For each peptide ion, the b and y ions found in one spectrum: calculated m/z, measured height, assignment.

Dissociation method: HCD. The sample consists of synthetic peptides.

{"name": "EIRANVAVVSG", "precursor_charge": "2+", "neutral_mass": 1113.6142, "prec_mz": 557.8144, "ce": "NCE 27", "msms": [[163.07,270,"y2"],[262.14,130,"y3"],[342.20,40,"b6²⁺"],[377.71,230,"b7²⁺"],[427.25,230,"b8²⁺"],[476.78,50,"b9²⁺"],[520.30,60,"b10²⁺"],[584.32,10,"b5"],[683.38,80,"b6"],[754.42,420,"b7"],[853.49,999,"b8"],[952.56,320,"b9"]]}

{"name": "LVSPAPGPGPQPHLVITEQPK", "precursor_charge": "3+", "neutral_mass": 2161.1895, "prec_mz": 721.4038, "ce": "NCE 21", "msms": [[213.16,317,"b2"],[300.19,268,"b3"],[468.28,195,"b5"],[581.33,24,"y10²⁺"],[622.36,658,"b7"],[645.36,49,"y11²⁺"],[715.40,341,"y6"],[722.40,829,"y13²⁺"],[770.93,97,"y14²⁺"],[799.44,49,"y15²⁺"],[814.47,24,"y7"],[847.96,999,"y16²⁺"],[883.48,73,"y17²⁺"],[932.01,561,"y18²⁺"],[975.53,609,"y19²⁺"]]}

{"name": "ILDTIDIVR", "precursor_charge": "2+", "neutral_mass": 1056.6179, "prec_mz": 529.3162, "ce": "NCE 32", "msms": [[175.12,70,"y1"],[227.18,210,"b2"],[274.19,20,"y2"],[342.20,60,"b3"],[387.27,140,"y3"],[443.25,30,"b4"],[502.30,160,"y4"],[615.38,110,"y5"],[716.43,260,"y6"],[831.46,999,"y7"],[944.54,240,"y8"]]}

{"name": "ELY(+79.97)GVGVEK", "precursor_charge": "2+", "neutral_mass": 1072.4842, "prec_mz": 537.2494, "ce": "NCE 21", "msms": [[147.11,110,"y1"],[243.13,60,"b2"],[276.16,430,"y2"],[375.22,70,"y3"],[416.19,130,"y7²⁺"],[432.25,999,"y4"],[472.73,60,"y8²⁺"],[486.16,20,"b3"],[531.31,80,"y5"],[588.34,270,"y6"],[642.25,20,"b5"],[798.34,10,"b7"],[831.36,390,"y7"]]}

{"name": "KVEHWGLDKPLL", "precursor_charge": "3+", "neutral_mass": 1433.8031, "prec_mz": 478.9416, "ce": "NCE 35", "msms": [[132.10,259,"y1"],[228.17,37,"b2"],[245.19,148,"y2"],[247.64,74,"b4²⁺"],[340.68,99,"b5²⁺"],[342.24,678,"y3"],[357.21,111,"b3"],[369.19,123,"b6²⁺"],[425.73,25,"b7²⁺"],[470.33,173,"y4"],[471.28,37,"y8²⁺"],[483.25,123,"b8²⁺"],[494.27,999,"b4"],[539.81,284,"y9²⁺"],[547.29,123,"b9²⁺"],[585.36,222,"y5"],[595.82,99,"b10²⁺"],[604.33,86,"y10²⁺"],[652.36,49,"b11²⁺"],[653.86,222,"y11²⁺"],[680.35,74,"b5"],[698.44,111,"y6"],[755.47,493,"y7"],[850.46,49,"b7"],[941.55,148,"y8"],[965.48,197,"b8"],[1078.60,12,"y9"],[1093.58,12,"b9"]]}

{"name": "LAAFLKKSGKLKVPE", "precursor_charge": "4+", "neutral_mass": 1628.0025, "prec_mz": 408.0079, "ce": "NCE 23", "msms": [[148.06,10,"y1"],[185.13,50,"b2"],[245.11,70,"y2"],[458.62,70,"y12³⁺"],[462.31,20,"b13³⁺"],[482.30,440,"y13³⁺"],[493.31,10,"y9²⁺"],[494.66,20,"b14³⁺"],[505.98,999,"y14³⁺"],[557.35,20,"y10²⁺"],[613.90,20,"y11²⁺"],[687.43,20,"y12²⁺"]]}

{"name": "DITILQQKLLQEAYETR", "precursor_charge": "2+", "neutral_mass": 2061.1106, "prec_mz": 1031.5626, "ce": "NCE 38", "msms": [[175.12,200,"y1"],[229.12,624,"b2"],[276.17,450,"y2"],[330.17,999,"b3"],[405.21,75,"y3"],[443.25,287,"b4"],[556.33,100,"b5"],[568.27,137,"y4"],[625.84,37,"y10²⁺"],[639.31,425,"y5"],[768.35,225,"y6"],[896.41,362,"y7"],[1009.49,637,"y8"],[1053.63,37,"b9"],[1122.58,712,"y9"],[1250.67,624,"y10"],[1378.73,462,"y11"],[1506.79,425,"y12"],[1619.88,350,"y13"],[1732.96,50,"y14"]]}

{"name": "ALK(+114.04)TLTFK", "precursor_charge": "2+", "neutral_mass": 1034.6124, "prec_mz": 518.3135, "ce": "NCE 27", "msms": [[147.11,170,"y1"],[185.13,280,"b2"],[294.18,170,"y2"],[395.23,240,"y3"],[426.25,500,"y6²⁺"],[427.27,380,"b3"],[482.79,460,"y7²⁺"],[508.31,130,"y4"],[528.31,40,"b4"],[609.36,699,"y5"],[641.40,60,"b5"],[742.45,40,"b6"],[851.50,999,"y6"],[889.51,60,"b7"],[964.58,30,"y7"]]}

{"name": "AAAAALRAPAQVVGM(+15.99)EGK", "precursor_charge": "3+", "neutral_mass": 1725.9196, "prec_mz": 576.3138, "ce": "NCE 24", "msms": [[143.08,360,"b2"],[147.11,10,"y1"],[204.13,20,"y2"],[214.12,340,"b3"],[285.16,230,"b4"],[313.19,10,"b7²⁺"],[318.65,60,"y6²⁺"],[333.18,10,"y3"],[348.71,10,"b8²⁺"],[356.19,120,"b5"],[368.19,50,"y7²⁺"],[432.22,30,"y8²⁺"],[432.76,20,"b10²⁺"],[469.28,40,"b6"],[480.21,10,"y4"],[496.79,160,"b11²⁺"],[516.26,50,"y10²⁺"],[537.23,270,"y5"],[546.32,140,"b12²⁺"],[551.78,40,"y11²⁺"],[595.85,10,"b13²⁺"],[625.38,40,"b7"],[629.83,200,"y12²⁺"],[636.30,370,"y6"],[686.37,579,"y13²⁺"],[696.42,70,"b8"],[721.89,999,"y14²⁺"],[735.37,200,"y7"],[757.41,699,"y15²⁺"],[792.93,909,"y16²⁺"],[828.45,50,"y17²⁺"],[863.43,30,"y8"],[864.51,50,"b10"],[934.47,10,"y9"],[992.56,90,"b11"],[1091.63,30,"b12"]]}

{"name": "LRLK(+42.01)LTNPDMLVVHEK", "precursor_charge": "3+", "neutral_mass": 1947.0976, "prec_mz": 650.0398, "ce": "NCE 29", "msms": [[147.11,80,"y1"],[270.19,50,"b2"],[276.16,110,"y2"],[277.19,100,"b4²⁺"],[306.18,10,"y5²⁺"],[333.74,40,"b5²⁺"],[362.72,40,"y6²⁺"],[383.28,20,"b3"],[384.26,130,"b6²⁺"],[413.21,390,"y3"],[428.24,70,"y7²⁺"],[441.28,130,"b7²⁺"],[485.75,10,"y8²⁺"],[489.81,30,"b8²⁺"],[512.28,400,"y4"],[534.28,759,"y9²⁺"],[547.32,150,"b9²⁺"],[553.38,360,"b4"],[591.30,40,"y10²⁺"],[611.35,589,"y5"],[612.84,70,"b10²⁺"],[666.47,330,"b5"],[669.38,30,"b11²⁺"],[718.92,10,"b12²⁺"],[724.44,460,"y6"],[767.51,300,"b6"],[855.48,460,"y7"],[881.56,999,"b7"],[901.50,10,"b15²⁺"],[970.50,230,"y8"],[1067.56,440,"y9"],[1093.64,230,"b9"],[1181.60,40,"y10"],[1224.68,80,"b10"],[1337.76,20,"b11"]]}

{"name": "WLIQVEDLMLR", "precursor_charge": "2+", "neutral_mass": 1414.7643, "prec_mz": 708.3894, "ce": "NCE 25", "msms": [[175.12,60,"y1"],[288.20,60,"y2"],[300.17,999,"b2"],[413.25,230,"b3"],[419.24,70,"y3"],[502.27,50,"y8²⁺"],[532.33,80,"y4"],[541.31,140,"b4"],[558.81,310,"y9²⁺"],[615.35,20,"y10²⁺"],[640.38,110,"b5"],[647.35,120,"y5"],[769.42,20,"b6"],[776.40,490,"y6"],[875.47,569,"y7"],[884.45,20,"b7"],[997.54,20,"b8"],[1003.52,779,"y8"],[1116.61,809,"y9"],[1128.58,20,"b9"],[1229.69,100,"y10"]]}

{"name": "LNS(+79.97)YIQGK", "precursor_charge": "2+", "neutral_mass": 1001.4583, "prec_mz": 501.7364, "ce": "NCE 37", "msms": [[147.11,579,"y1"],[204.13,999,"y2"],[228.13,350,"b2"],[332.19,999,"y3"],[395.13,60,"b3"],[445.28,749,"y4"],[558.20,20,"b4"],[608.34,230,"y5"],[889.38,30,"y7"]]}